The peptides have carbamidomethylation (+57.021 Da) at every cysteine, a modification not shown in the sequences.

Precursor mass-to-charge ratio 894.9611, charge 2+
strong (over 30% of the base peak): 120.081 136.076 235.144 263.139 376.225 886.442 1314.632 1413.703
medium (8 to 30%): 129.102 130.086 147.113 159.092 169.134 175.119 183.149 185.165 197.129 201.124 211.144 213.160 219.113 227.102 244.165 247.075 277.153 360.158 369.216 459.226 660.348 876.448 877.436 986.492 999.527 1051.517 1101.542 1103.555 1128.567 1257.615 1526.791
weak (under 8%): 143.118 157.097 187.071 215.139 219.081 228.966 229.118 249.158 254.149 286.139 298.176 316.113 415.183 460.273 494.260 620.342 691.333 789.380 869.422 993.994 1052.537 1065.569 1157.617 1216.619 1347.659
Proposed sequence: no peptide assigned
Precursor neutral mass: 1787.908 Da

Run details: Conditions of this sample: organism: Metallosphaera javensis; material: whole cells; treatment: none (host monoculture). Protease used: trypsin. Measured on Orbitrap Exploris 480 (HCD).